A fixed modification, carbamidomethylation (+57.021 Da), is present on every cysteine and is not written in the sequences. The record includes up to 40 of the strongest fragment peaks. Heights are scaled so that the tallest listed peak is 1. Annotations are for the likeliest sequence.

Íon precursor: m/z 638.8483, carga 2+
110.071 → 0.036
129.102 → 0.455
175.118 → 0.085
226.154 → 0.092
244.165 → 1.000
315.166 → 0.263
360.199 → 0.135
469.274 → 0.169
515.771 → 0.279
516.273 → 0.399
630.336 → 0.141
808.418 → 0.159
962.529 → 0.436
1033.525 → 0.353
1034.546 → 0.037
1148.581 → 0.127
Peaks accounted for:
244.17	y2 +PK
469.27	y4 +PQ
962.53	y9
1148.58	y11 +GE
315.17	b3 +KGE
808.42	b8
1033.53	b10 +PQ
129.10	y1-H2O
226.15	y2-H2O
630.34	parent-NH3²⁺
Best hit: KGEPVEPAPQPK, 90%
Mods: none
Chemical formula: C57H93N15O18
Intensity explained: 77%
Bond coverage: 4 of 11
Residues whose order the peaks leave open: G2-E3, P4-A8, P9-Q10, P11-K12

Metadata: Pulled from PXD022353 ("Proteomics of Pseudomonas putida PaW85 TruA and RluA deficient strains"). Sample organism: Pseudomonas putida KT2440. Conditions of this sample: strain: PaW85 (KT2440 isogenic); material: whole cells; genotype: wild type; medium: M9 glucose + casamino acids; time: mid-log phase. The proteins had been digested by trypsin. MS used: LTQ Orbitrap XL.